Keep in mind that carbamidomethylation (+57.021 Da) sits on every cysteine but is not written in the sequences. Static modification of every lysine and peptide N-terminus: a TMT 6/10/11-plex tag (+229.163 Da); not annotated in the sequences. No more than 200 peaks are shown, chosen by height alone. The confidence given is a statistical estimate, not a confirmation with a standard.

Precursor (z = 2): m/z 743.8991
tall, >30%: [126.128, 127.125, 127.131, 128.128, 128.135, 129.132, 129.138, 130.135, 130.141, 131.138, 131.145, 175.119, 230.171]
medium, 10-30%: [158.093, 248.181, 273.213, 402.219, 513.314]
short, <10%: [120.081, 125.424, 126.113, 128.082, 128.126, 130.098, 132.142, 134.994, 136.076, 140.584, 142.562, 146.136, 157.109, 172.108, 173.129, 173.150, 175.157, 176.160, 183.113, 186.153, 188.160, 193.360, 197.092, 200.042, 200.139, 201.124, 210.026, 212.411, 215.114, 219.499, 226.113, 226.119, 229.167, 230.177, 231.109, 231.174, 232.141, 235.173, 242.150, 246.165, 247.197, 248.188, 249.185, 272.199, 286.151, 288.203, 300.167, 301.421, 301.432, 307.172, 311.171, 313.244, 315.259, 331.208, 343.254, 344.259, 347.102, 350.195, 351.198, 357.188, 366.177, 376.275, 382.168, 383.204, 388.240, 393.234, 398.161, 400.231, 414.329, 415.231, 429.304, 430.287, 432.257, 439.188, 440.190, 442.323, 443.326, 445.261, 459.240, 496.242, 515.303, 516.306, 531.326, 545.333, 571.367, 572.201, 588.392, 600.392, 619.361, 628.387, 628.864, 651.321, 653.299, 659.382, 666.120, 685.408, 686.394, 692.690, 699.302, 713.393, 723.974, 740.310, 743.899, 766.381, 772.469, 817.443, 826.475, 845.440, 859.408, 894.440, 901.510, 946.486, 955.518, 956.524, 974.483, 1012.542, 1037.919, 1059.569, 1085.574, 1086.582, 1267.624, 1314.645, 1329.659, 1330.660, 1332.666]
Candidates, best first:
#1 GDLIGCELPQR [99%]
Modified residues: only the fixed ones
Explained intensity: 74%
Bond coverage: 8 of 10
From protein: Voltage-gated inwardly rectifying potassium channel KCNH3 (Kcnh3, Q9WVJ0)
Measured neutral mass: 1485.784 Da
Residues the ladder does not order: G1-D2, P9-Q10
Fragment ions:
126.128  reporter
127.125  reporter
127.131  reporter
128.126  reporter
128.128  reporter
128.135  reporter
129.132  reporter
129.138  reporter
130.135  reporter
130.141  reporter
131.138  reporter
131.145  reporter
132.142  reporter isotope
157.109  y1-H2O
158.093  y1-NH3
175.119  y1
230.171  tag ion
231.174  tag ion isotope
286.151  y2-NH3
347.102  GCE internal
383.204  y3-NH3
400.231  y3
402.219  b2
513.314  y4
515.303  b3
516.306  b3 isotope
600.392  a4
628.387  b4
685.408  b5
743.899  p++
817.443  a6
845.440  b6
859.408  y7
946.486  a7
974.483  b7
1085.574  y9
1086.582  y9 isotope

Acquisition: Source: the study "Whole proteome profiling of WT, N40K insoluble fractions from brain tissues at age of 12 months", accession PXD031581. The sample derives from Mus musculus. Conditions of this sample: run type: fraction series; material: hippocampus; time: 12 months of age; extract: RIPA-insoluble fraction (8 M urea, 2% SDS); tmt mix: wild type and N40K transgenic; fraction: 36. The protease used was trypsin. Fragmentation by HCD; spectra measured on Q Exactive HF.